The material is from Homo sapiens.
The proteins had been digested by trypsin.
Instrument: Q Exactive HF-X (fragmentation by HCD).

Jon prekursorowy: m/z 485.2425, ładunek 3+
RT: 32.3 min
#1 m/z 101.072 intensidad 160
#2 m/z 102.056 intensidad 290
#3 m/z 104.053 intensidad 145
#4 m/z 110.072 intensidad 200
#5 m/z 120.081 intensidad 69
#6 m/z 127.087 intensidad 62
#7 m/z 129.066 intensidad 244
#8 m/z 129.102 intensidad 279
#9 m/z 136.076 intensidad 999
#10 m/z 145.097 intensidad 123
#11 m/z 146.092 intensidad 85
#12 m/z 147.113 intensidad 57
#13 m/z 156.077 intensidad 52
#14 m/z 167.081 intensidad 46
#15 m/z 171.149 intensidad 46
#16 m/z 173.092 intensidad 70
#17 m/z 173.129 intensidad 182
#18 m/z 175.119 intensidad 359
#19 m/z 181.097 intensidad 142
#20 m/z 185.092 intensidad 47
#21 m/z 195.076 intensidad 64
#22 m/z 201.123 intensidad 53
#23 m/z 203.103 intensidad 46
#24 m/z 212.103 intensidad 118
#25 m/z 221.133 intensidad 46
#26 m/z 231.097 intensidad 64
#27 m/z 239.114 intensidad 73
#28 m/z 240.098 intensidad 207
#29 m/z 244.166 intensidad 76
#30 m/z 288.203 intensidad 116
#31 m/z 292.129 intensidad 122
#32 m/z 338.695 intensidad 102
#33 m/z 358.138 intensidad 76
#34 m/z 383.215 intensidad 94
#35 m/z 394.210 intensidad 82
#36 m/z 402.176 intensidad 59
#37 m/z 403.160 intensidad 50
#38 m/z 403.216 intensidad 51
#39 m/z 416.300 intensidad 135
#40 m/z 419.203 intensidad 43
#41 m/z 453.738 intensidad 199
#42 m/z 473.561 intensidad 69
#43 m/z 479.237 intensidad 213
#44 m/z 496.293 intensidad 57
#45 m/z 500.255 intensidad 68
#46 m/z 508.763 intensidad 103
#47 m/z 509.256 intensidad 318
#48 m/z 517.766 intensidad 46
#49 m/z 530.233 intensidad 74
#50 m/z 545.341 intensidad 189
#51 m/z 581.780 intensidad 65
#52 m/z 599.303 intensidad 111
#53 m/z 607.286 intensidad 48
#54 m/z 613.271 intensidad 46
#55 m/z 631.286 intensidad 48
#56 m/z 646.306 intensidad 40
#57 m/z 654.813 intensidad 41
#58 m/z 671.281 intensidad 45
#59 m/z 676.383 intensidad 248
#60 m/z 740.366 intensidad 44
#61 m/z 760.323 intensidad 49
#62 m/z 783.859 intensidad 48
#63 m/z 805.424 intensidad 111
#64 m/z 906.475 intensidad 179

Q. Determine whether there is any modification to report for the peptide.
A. The answer is no.

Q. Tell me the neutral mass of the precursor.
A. The expression (m/z − 1.00728) × 3 evaluates to 1452.706 Da.

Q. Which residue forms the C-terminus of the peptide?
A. Arginine, symbol R.

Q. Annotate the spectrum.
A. 175.119 [y1+] | 288.203 [y2+] | 416.300 [y3+] | 545.341 [y4+] | 676.383 [y5+] | 338.695 [y5++] | 805.424 [y6+] | 403.216 [y6++] | 906.475 [y7+] | 453.738 [y7++] | 517.766 [y8++] | 599.303 [y9++] | 394.210 [y6-H2O++] | 508.763 [y8-H2O++] | 509.256 [y8-NH3++] | 654.813 [y10-NH3++] | 239.114 [b2-H2O+] | 240.098 [b2-NH3+] | 402.176 [b3-H2O+] | 403.160 [b3-NH3+] | 530.233 [b4-H2O+] | 631.286 [b5-H2O+] | 760.323 [b6-H2O+] | 101.072 [a1+] | 479.237 [precursor-H2O+++] | 203.103 [internal-TE-CO] | 231.097 [internal-TE] | 292.129 [internal-QY] | 102.056 [imm E] | 104.053 [imm M] | 136.076 [imm Y]

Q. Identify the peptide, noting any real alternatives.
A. QQYQTEMEKLR (0.99)

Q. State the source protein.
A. Golgin subfamily A member 4 (GOLGA4, Q13439), residues 636 to 646.

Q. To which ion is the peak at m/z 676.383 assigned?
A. m/z 676.383 is y5+: the last 5 residues (MEKLR), charge 1+.